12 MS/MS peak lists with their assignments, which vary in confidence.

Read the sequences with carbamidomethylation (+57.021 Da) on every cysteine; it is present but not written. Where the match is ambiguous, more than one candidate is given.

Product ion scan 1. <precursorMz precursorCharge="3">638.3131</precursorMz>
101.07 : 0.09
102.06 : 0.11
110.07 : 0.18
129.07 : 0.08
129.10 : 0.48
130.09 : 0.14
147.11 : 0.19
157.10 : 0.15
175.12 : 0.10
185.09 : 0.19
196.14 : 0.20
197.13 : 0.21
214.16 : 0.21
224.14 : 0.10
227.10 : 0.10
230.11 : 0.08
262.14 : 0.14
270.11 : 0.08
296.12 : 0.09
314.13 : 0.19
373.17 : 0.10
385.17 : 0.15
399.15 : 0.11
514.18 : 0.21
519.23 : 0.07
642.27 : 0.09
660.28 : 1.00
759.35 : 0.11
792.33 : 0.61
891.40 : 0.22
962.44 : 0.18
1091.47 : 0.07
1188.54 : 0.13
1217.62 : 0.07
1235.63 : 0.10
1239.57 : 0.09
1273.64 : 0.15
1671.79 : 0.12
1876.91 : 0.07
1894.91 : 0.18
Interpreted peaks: [(147.11, "y1 +K"), (262.14, "y2 +D"), (660.28, "y6"), (759.35, "y7 +V"), (1671.79, "y15"), (129.10, "y1-H2O"), (130.09, "y1-NH3"), (373.17, "y3-H2O"), (642.27, "y6-H2O"), (224.14, "b2-H2O"), (1235.63, "b11-H2O"), (101.07, "a1"), (214.16, "a2"), (270.11, "int. PGD"), (399.15, "int. PGDE"), (514.18, "int. PGDED"), (102.06, "imm(E)"), (110.07, "imm(H)")]
Candidates: {"QLTQTTHTDKVPGDEDK": "probable"}
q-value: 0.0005
Neutral mass: 1911.917 Da
Order taken from the database: Q1-L2, T3-K10, P12-E15

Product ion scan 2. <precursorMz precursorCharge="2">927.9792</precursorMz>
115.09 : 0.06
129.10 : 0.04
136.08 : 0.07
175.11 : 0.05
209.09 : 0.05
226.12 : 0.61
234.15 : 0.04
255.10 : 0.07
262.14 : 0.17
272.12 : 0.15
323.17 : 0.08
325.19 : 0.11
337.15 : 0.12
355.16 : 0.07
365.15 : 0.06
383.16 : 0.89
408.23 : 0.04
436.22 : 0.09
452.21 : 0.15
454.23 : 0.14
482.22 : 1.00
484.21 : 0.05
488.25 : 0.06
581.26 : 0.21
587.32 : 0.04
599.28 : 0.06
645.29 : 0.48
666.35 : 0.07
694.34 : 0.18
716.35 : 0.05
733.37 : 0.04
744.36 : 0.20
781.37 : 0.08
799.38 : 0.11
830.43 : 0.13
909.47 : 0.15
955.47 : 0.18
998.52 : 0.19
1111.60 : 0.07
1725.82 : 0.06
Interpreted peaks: [(998.52, "y10"), (1111.60, "y11 +L"), (482.22, "b4"), (645.29, "b5 +Y"), (744.36, "b6 +V"), (129.10, "y1-H2O"), (454.23, "a4"), (136.08, "imm(Y)")]
Candidates: {"HCLAYVLHTSGTTGIPK": "probable"}
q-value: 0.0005
Neutral mass: 1853.944 Da
Order taken from the database: H1-A4, H8-K17

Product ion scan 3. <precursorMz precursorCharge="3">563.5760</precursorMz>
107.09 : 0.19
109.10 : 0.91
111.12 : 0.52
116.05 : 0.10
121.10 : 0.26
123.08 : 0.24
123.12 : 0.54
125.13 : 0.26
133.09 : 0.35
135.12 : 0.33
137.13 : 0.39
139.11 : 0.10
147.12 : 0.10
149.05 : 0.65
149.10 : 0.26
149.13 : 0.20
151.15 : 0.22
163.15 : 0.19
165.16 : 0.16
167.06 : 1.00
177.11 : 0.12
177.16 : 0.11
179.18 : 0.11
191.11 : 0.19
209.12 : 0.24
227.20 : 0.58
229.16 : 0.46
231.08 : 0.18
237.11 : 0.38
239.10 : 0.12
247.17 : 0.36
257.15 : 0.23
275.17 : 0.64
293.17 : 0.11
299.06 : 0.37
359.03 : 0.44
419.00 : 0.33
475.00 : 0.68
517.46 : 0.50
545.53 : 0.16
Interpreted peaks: [(191.11, "y3++ +YAK")]
Candidates: {"MSFDNNYHGGQGYAK": "possible"}
Neutral mass: 1687.706 Da

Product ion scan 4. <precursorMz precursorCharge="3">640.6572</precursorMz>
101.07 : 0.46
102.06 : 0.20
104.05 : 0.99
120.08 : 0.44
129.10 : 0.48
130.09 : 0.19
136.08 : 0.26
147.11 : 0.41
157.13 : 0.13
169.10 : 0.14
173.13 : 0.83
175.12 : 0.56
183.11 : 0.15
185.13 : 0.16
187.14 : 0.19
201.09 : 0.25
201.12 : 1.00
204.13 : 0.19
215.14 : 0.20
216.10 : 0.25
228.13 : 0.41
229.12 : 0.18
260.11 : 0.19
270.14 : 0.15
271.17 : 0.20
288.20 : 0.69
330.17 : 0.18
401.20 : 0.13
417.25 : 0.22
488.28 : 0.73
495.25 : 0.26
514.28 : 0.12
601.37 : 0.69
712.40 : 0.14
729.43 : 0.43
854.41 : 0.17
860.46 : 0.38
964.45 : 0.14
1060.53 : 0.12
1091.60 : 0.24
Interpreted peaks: [(175.12, "y1 +R"), (288.20, "y2 +L"), (417.25, "y3 +E"), (488.28, "y4 +A"), (601.37, "y5 +L"), (729.43, "y6 +Q"), (860.46, "y7 +M"), (495.25, "y8++ +E"), (1060.53, "y9 +A"), (215.14, "b2 +LT"), (330.17, "b3 +D"), (514.28, "b5 +LA"), (271.17, "y2-NH3"), (712.40, "y6-NH3"), (187.14, "a2"), (157.13, "int. LA-CO"), (185.13, "int. LA"), (201.09, "int. AE"), (201.12, "int. DL-CO"), (216.10, "int. SQ"), (229.12, "int. DL"), (260.11, "int. QM"), (401.20, "int. TDLA"), (101.07, "imm(Q)"), (102.06, "imm(E)"), (104.05, "imm(M)")]
Candidates: {"LTDLASQMAEMQLAELR": "confident"}
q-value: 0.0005
Neutral mass: 1918.950 Da
Order taken from the database: L1-T2, L4-A5, S6-M8

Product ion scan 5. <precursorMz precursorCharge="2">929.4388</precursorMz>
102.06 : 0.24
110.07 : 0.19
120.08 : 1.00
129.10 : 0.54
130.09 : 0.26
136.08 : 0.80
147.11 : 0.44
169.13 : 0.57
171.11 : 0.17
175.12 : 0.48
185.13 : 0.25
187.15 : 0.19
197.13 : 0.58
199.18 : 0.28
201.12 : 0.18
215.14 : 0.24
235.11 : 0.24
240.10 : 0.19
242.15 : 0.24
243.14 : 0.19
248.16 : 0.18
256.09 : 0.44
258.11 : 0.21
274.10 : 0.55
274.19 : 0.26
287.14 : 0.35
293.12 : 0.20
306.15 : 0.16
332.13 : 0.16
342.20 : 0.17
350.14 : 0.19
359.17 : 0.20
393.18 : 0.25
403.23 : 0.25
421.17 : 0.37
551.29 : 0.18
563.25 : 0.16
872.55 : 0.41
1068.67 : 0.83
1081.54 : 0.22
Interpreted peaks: [(147.11, "y1 +K"), (248.16, "y2 +T"), (551.29, "y5 +ATM"), (1081.54, "y10"), (274.10, "b3 +ASD"), (421.17, "b4 +F"), (129.10, "y1-H2O"), (130.09, "y1-NH3"), (256.09, "b3-H2O"), (393.18, "a4"), (332.13, "int. SDF-H2O"), (350.14, "int. SDF"), (102.06, "imm(E)"), (120.08, "imm(F)")]
Candidates: {"ASDFVQEASMLQATMTK": "probable"}
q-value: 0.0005
Neutral mass: 1856.863 Da
Order taken from the database: A1-D3, V5-E7, A8-Q12, A13-M15

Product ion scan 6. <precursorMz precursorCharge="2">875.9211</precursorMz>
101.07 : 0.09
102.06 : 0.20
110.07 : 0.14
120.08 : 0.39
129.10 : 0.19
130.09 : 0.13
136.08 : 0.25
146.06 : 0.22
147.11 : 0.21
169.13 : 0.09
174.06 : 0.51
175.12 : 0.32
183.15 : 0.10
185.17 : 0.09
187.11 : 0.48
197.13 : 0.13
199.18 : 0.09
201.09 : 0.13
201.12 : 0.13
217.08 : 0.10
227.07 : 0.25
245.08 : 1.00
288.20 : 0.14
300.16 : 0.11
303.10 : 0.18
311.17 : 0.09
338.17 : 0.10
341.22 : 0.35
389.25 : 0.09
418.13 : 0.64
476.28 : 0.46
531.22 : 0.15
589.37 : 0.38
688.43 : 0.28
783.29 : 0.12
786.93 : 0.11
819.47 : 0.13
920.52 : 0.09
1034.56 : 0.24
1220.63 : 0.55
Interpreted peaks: [(175.12, "y1 +R"), (288.20, "y2 +L"), (389.25, "y3 +T"), (476.28, "y4 +S"), (589.37, "y5 +L"), (688.43, "y6 +V"), (819.47, "y7 +M"), (920.52, "y8 +T"), (1034.56, "y9 +N"), (1220.63, "y11 +GE"), (174.06, "b1 +(ac)-M"), (303.10, "b2 +E"), (418.13, "b3 +D"), (531.22, "b4 +L"), (146.06, "a1"), (201.12, "int. LS"), (217.08, "int. ED-CO"), (227.07, "int. ED-H2O"), (245.08, "int. ED"), (300.16, "int. LGE"), (102.06, "imm(E)")]
Candidates: {"(ac)-MEDLGENTMVLSTLR": "confident"}
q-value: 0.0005
Neutral mass: 1749.828 Da
Order taken from the database: G5-E6

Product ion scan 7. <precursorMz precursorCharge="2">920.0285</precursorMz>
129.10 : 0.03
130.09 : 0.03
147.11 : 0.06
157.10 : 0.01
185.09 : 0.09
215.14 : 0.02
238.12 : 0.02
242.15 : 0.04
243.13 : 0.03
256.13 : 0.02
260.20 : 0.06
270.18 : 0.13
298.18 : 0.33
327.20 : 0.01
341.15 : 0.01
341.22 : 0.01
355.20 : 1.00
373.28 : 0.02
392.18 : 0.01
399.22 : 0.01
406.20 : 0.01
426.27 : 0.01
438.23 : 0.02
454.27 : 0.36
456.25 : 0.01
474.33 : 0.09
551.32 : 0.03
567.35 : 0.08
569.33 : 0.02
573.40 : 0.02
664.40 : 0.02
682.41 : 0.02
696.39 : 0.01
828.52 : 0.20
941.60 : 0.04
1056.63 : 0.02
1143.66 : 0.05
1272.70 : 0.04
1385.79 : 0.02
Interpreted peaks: [(147.11, "y1 +K"), (260.20, "y2 +L"), (373.28, "y3 +L"), (474.33, "y4 +T"), (573.40, "y5 +V"), (828.52, "y8 +PSA"), (941.60, "y9 +L"), (1056.63, "y10 +D"), (1143.66, "y11 +S"), (1272.70, "y12 +E"), (1385.79, "y13 +L"), (185.09, "b2 +(ac)-AA"), (298.18, "b3 +L"), (355.20, "b4 +G"), (454.27, "b5 +V"), (567.35, "b6 +L"), (696.39, "b7 +E"), (129.10, "y1-H2O"), (130.09, "y1-NH3"), (157.10, "a2"), (270.18, "a3"), (327.20, "a4"), (426.27, "a5"), (215.14, "int. TL"), (238.12, "int. PSA-H2O"), (242.15, "int. ALG"), (243.13, "int. LE"), (256.13, "int. PSA"), (341.22, "int. ALGV"), (399.22, "int. GVLE"), (456.25, "int. PSAVT"), (569.33, "int. PSAVTL")]
Candidates: {"(ac)-AALGVLESDLPSAVTLLK": "confident"}
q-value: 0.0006
Neutral mass: 1838.042 Da
Order taken from the database: A1-A2, P11-A13

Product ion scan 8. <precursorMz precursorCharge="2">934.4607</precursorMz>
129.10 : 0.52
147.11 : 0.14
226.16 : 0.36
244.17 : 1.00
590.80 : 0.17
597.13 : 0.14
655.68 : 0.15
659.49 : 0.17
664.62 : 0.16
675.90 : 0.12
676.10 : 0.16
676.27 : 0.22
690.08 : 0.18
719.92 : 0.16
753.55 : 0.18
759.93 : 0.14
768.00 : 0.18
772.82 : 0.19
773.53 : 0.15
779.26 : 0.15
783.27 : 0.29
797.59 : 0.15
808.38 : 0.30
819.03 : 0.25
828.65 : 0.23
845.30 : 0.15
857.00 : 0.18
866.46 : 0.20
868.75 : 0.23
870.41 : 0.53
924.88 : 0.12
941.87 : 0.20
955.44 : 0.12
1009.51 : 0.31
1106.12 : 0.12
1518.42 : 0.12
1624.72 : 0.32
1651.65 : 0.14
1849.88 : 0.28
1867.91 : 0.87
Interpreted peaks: [(147.11, "y1 +K"), (244.17, "y2 +P"), (870.41, "y17++"), (226.16, "b2 +KP"), (1009.51, "b10"), (129.10, "y1-H2O"), (1867.91, "p")]
Candidates: {"KPPTANNSQAPSTNSEPK": "probable"}
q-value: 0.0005
Neutral mass: 1866.907 Da
Order taken from the database: P3-A10, P11-E16

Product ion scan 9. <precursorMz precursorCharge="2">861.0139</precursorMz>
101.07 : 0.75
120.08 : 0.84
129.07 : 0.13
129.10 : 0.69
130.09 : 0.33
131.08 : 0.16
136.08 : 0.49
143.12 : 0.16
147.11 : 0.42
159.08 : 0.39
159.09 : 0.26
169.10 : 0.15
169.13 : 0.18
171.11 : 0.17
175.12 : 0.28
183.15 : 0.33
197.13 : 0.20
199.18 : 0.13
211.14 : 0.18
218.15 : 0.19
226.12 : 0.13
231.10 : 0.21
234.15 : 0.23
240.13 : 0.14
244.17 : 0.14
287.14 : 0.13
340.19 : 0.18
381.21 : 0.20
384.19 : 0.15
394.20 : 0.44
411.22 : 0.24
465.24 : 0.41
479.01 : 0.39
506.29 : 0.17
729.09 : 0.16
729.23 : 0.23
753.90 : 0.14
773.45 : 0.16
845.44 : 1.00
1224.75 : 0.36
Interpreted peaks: [(147.11, "y1 +K"), (218.15, "y2 +A"), (773.45, "y7"), (1224.75, "y11"), (159.08, "b2 +SA"), (287.14, "b3 +Q"), (384.19, "b4 +P"), (129.10, "y1-H2O"), (130.09, "y1-NH3"), (131.08, "a2"), (101.07, "imm(Q)")]
Candidates: {"SAQPLPLKIEELALAK": "probable"}
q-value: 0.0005
Neutral mass: 1720.013 Da
Order taken from the database: S1-A2, P6-I9, E10-L14

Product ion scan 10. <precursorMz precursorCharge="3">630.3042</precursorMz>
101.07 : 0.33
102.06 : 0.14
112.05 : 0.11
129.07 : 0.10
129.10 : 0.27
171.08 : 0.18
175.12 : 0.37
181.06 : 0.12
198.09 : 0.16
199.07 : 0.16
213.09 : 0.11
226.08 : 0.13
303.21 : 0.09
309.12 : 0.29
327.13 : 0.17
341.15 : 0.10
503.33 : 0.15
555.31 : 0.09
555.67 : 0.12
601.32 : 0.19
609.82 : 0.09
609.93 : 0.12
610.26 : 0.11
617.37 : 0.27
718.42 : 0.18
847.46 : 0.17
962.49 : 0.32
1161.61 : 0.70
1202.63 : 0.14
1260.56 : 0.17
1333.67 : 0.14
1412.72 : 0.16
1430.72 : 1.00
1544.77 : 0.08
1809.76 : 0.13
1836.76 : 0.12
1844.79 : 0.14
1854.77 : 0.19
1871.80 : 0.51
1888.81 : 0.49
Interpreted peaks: [(175.12, "y1 +R"), (303.21, "y2 +K"), (503.33, "y4 +SI"), (617.37, "y5 +N"), (718.42, "y6 +T"), (847.46, "y7 +E"), (962.49, "y8 +D"), (609.82, "y10++ +QK"), (1333.67, "y11 +D"), (1430.72, "y12 +P"), (1544.77, "y13 +N"), (601.32, "y10-NH3++"), (1412.72, "y12-H2O"), (199.07, "b2-H2O"), (327.13, "b3-H2O"), (102.06, "a1"), (213.09, "int. PD"), (341.15, "int. PDQ"), (101.07, "imm(Q)")]
Candidates: {"ESQNPDQKDETNSIKR": "confident"}
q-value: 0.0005
Neutral mass: 1887.891 Da
Order taken from the database: E1-Q3, Q7-K8, S13-I14

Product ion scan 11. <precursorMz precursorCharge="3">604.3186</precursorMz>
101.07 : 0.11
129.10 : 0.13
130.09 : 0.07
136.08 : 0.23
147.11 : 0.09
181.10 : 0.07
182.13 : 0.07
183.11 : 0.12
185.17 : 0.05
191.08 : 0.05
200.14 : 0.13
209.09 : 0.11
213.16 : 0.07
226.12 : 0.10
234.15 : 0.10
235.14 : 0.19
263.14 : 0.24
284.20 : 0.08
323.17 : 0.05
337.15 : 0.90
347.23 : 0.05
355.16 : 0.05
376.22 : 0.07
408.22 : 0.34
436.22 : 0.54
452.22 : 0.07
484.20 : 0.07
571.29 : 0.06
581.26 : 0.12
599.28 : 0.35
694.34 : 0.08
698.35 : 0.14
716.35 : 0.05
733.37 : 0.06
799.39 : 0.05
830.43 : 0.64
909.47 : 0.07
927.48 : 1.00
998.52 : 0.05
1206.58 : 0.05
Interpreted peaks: none
Candidates: no confident match
Neutral mass: 1809.934 Da

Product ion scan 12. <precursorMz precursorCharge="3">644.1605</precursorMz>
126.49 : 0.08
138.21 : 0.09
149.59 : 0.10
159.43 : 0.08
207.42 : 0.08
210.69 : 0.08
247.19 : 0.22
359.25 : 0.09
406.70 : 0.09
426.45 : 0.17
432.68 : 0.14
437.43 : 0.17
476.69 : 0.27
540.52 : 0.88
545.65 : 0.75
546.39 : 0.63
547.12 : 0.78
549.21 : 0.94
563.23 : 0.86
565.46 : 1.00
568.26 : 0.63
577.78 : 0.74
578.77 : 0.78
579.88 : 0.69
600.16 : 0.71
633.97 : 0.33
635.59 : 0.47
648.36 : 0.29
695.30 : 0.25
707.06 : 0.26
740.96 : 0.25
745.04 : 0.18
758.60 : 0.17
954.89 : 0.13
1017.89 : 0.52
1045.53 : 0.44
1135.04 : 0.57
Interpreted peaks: none
Candidates: no confident match
Neutral mass: 1929.460 Da

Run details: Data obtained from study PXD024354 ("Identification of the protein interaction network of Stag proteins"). Sample origin: Homo sapiens. The study maps chromatin-bound STAG1 (SA1) interaction partners in HCT116 cells with and without acute auxin-induced RAD21 (cohesin) degradation. SA1 immunoprecipitations from untreated, auxin-treated, control siRNA and SA1 siRNA cells, plus IgG mock pulldowns, were compared by label-free quantification in three biological replicates. The protease used was trypsin. Analysis was carried out on Q Exactive. Processing: isotope clusters collapsed and converted to charge 1; other peaks left as measured.